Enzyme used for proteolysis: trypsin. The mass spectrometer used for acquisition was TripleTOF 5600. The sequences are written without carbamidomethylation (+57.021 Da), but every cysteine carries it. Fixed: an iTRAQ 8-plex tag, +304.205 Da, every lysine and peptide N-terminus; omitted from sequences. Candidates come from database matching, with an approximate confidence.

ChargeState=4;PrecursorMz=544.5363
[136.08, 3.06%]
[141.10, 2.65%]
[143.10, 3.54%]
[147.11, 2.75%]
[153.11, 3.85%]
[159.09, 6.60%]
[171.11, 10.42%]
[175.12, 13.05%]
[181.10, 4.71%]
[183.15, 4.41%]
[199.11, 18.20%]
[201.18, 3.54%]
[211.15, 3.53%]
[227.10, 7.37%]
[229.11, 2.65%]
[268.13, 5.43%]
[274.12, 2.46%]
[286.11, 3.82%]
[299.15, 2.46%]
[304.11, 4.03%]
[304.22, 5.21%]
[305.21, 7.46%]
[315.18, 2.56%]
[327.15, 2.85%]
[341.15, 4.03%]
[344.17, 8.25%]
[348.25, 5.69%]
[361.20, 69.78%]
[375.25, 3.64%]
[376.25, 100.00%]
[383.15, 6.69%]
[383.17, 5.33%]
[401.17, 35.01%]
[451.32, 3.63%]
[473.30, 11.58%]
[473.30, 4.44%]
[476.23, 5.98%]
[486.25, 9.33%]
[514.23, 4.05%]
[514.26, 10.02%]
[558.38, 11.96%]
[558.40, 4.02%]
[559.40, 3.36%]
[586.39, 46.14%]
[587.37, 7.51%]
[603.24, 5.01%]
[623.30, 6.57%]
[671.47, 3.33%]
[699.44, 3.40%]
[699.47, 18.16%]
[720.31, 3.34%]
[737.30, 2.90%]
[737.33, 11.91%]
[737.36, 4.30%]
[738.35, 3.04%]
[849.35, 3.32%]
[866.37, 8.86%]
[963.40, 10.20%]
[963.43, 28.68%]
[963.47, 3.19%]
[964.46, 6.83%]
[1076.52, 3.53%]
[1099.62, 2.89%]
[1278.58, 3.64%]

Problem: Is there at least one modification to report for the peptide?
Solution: None to report.

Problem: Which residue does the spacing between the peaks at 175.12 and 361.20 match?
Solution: The peaks are 186.08 apart, matching tryptophan (W) with residue mass 186.08.

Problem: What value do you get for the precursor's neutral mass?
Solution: It comes to 2174.116 Da, via (m/z − 1.00728) × 4.

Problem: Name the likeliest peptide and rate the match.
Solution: APILPTSDLPENFDWR
Assignment confidence: 99%
Alternative assignments: none close

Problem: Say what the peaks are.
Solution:
175.12 → y1
361.20 → y2
476.23 → y3
623.30 → y4
737.33 → y5
866.37 → y6
963.43 → y7
1076.52 → y8
1278.58 → y10
376.25 → b1
473.30 → b2
586.39 → b3
699.47 → b4
1099.62 → b8
344.17 → y2-NH3
720.31 → y5-NH3
849.35 → y6-NH3
348.25 → a1
558.40 → a3
671.47 → a4
171.11 → internal-PT-CO
181.10 → internal-PT-H2O
183.15 → internal-PI-CO
199.11 → internal-PT
211.15 → internal-PI
227.10 → internal-PE
286.11 → internal-TSD-H2O
304.11 → internal-TSD
341.15 → internal-PEN
401.17 → internal-PTSD
603.24 → internal-PENFD
159.09 → imm(W)
305.21 → intact tag

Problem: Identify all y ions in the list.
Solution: y1, y2, y3, y4, y5, y6, y7, y8 and y10.